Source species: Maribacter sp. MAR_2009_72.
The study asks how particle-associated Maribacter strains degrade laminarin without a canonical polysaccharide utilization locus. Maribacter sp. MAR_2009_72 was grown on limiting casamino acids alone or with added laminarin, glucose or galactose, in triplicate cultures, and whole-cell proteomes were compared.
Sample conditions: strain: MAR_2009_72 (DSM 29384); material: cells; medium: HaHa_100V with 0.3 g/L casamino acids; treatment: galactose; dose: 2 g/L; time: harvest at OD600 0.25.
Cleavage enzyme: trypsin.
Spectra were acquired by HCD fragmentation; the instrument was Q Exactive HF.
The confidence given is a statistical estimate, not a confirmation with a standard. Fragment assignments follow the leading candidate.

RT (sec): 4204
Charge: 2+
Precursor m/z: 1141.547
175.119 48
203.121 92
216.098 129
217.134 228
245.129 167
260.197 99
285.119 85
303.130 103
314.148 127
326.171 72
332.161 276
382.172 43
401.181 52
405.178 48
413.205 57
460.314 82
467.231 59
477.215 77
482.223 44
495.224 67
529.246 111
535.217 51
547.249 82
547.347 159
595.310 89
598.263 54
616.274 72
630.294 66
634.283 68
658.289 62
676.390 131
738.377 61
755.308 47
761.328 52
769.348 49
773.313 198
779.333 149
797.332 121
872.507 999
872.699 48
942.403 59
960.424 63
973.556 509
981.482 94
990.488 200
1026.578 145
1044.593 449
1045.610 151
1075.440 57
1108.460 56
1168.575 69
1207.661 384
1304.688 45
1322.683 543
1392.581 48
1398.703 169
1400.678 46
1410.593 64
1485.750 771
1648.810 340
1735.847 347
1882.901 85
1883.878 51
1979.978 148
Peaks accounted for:
ion	m/z
b3	216.098
internal-PF-CO	217.134
internal-PF	245.129
y2	260.197
b4-H2O	285.119
b4	303.130
internal-SPF-H2O	314.148
internal-PVE	326.171
internal-SPF	332.161
b5-H2O	382.172
internal-PVES	413.205
y4	460.314
internal-PFSY	495.224
b6-H2O	529.246
b6	547.249
y5	547.347
b7-H2O	616.274
b7	634.283
internal-PFSYY	658.289
y6	676.390
internal-PFSYYD	773.313
b8-H2O	779.333
y8	872.507
b9-H2O	942.403
y9	973.556
y17-H2O(2+)	981.482
y17(2+)	990.488
y10-H2O	1026.578
y10	1044.593
b10	1075.440
y11	1207.661
y12-H2O	1304.688
y12	1322.683
b13-H2O	1392.581
b13	1410.593
y13	1485.750
y14	1648.810
y15	1735.847
y16	1882.901
y17	1979.978
Call: SGASPFSYYDYATPVESSILK (confident, 99%)
PTMs: none
Explained intensity: 83%
Cleavages seen: 15 of 20
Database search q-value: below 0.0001
Observed mass: 2281.079 Da
Residues the ladder does not order: S1-A3, P14-V15, S18-I19, L20-K21